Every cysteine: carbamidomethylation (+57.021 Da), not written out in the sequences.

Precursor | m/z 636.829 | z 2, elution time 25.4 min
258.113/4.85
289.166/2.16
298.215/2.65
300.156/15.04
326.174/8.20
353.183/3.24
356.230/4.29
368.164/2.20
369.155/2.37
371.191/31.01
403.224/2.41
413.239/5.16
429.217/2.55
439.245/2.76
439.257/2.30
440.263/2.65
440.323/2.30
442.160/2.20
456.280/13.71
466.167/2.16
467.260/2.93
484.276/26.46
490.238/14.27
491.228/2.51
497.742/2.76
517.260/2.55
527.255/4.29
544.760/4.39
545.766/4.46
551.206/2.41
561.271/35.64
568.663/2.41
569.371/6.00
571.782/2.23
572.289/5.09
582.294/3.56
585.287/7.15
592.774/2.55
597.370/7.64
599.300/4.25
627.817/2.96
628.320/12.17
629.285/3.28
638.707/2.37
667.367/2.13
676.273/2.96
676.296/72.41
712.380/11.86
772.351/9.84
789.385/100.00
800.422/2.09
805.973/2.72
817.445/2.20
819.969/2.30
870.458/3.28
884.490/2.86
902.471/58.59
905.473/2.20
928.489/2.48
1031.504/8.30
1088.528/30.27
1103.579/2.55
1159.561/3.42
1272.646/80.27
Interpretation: LAGELLDASNNR
ID confidence: 0.99
Modifications: none
Calculated monoisotopic mass: 1271.6470 Da
Matched intensity: 81%
Backbone bonds with an ion: 10 of 11
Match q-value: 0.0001
From protein: Small ribosomal subunit protein uS7 (rpsG, B8H415)
Location: 121-132
Organism: Caulobacter vibrioides
Order not shown by the fragments: N11-R12
Ion assignments: y2 = 289.17; internal GEL = 300.16; b4-18 = 353.18; b4 = 371.19; internal GELL = 413.24; a5 = 456.28; b5 = 484.28; y4 = 490.24; y10^2+ = 544.76; y5 = 561.27; y11-17^2+ = 571.78; b6 = 597.37; precursor-18^2+ = 627.82; precursor-17^2+ = 628.32; y6 = 676.30; b7 = 712.38; y7-17 = 772.35; y7 = 789.39; b9 = 870.46; y8 = 902.47; y9 = 1031.50; y10 = 1088.53; y11 = 1159.56; precursor = 1272.65

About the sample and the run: In terms of species, the sample is from Caulobacter vibrioides NA1000. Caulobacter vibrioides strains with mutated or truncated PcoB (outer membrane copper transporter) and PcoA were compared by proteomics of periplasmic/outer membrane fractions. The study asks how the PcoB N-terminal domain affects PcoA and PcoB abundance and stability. The sample: strain: NA1000; medium: PYE. Enzyme: trypsin. Data were collected on timsTOF Pro.